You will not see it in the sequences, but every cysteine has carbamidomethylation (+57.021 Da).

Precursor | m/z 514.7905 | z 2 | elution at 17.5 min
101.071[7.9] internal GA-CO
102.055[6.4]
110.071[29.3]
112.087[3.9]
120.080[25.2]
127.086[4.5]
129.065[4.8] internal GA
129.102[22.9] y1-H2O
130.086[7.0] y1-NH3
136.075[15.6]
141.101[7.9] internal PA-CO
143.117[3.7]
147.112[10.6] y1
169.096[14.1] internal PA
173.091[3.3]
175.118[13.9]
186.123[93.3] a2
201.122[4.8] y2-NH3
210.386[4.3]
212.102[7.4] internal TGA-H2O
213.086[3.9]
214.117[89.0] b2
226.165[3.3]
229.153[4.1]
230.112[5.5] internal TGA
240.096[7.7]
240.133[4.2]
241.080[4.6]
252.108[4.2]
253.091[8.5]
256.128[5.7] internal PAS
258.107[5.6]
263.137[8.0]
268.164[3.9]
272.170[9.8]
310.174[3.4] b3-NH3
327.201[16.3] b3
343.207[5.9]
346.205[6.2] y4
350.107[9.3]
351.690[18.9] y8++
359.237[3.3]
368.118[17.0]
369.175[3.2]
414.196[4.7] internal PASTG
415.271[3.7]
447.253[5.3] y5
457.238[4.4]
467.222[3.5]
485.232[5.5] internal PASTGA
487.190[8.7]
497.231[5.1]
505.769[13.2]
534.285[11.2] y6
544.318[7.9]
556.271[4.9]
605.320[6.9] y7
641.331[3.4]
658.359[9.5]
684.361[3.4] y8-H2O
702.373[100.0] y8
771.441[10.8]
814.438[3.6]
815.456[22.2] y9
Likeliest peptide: NVIPASTGAAK
How sure: near certain, 99%
Chemical formula: C44H77N13O15
Measured neutral mass: 1027.566 Da
Termini: one end was not made by the enzyme

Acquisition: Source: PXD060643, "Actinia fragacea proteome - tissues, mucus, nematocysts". The sample was taken from Actinia fragacea. Sample details: extract: SDT buffer protein extract, trypsin digest. Digested with trypsin. The mass spectrometer used for acquisition was Q Exactive HF.